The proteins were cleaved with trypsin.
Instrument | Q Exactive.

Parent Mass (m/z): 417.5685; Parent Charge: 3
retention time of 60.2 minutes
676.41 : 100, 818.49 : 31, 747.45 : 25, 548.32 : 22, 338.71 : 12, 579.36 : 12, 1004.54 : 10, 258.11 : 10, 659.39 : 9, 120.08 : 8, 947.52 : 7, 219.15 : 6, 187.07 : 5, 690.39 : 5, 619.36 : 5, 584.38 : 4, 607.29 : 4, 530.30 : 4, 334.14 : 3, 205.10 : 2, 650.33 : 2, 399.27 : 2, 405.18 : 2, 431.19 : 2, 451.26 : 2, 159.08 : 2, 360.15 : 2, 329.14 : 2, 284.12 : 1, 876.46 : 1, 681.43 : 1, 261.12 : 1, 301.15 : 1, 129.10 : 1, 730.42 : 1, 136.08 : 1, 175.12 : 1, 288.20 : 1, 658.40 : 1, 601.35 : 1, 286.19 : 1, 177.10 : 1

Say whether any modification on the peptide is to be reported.
No, none to report.

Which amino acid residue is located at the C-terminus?
K, lysine.

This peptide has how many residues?
11 residues long.

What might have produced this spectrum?
VFGEAAPYLRK (99%)

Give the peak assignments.
y4+ at 579.36, y5+ at 676.41, y5++ at 338.71, y6+ at 747.45, y7+ at 818.49, y8+ at 947.52, y1-H2O+ at 129.10, y2-NH3+ at 286.19, y3-NH3+ at 399.27, y5-NH3+ at 659.39, y6-NH3+ at 730.42, a2+ at 219.15, int GE-CO at 159.08, int FG-CO at 177.10, int GE at 187.07, int FG at 205.10, int GEA at 258.11, int PY at 261.12, int GEAA at 329.14, int FGE at 334.14, int FGEA at 405.18, int PYLR at 530.30, immonium F at 120.08, immonium Y at 136.08

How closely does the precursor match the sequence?
Compared with the calculated m/z (417.5679), the error amounts to +1.4 ppm.

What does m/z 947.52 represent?
The signal at m/z 947.52 corresponds to y8+, namely the last 8 residues (EAAPYLRK), charge 1+.

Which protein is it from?
Myosin-2 (Myh2, G3UW82), residues 9 to 19; the same sequence is also encoded elsewhere (other genes: 2).

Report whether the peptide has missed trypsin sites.
1 found, after R10.